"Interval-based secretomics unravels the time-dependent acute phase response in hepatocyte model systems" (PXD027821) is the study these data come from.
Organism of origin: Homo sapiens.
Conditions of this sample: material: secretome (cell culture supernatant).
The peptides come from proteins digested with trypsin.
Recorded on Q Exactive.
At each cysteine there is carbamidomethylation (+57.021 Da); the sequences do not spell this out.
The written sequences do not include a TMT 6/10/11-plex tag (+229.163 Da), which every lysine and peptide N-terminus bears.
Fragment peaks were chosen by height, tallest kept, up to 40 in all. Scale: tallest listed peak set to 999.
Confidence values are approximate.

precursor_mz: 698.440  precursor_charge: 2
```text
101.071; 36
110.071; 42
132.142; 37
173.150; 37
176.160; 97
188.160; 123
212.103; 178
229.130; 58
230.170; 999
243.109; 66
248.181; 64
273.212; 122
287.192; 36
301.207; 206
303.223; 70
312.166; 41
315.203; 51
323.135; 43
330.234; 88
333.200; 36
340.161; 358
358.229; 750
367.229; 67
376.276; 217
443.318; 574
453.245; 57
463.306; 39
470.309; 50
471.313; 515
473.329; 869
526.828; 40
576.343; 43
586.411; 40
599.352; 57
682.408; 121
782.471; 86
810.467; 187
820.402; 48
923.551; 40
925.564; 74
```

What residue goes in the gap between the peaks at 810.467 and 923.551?
The step is 113.084; leucine or isoleucine (L/I) has residue mass 113.084 and matches it.

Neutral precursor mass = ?
Mass (neutral) 1394.865 Da, computed as (m/z − 1.00728) × 2.

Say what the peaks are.
230.17 (cleaved tag), 473.33 (y2), 358.23 (b2), 443.32 (a3), 471.31 (b3), 340.16 (int PNQ), 376.28 (y1), 301.21 (b1), 810.47 (b6), 212.10 (int PN), 273.21 (a1), 682.41 (b5), 330.23 (a2), 782.47 (a6), 925.56 (y6), 243.11 (int NQ), 453.25 (int IPNQ), 586.41 (y3), 923.55 (b7), 101.07 (imm Q)

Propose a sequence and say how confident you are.
AGIPNQIPK
Certainty: 99%
Alternatives: none

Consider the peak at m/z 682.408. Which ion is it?
Ion b5 is the peak at m/z 682.408: the first 5 residues (AGIPN), charge 1+.

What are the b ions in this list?
b1, b2, b3, b5, b6 and b7.

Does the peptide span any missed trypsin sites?
There are none.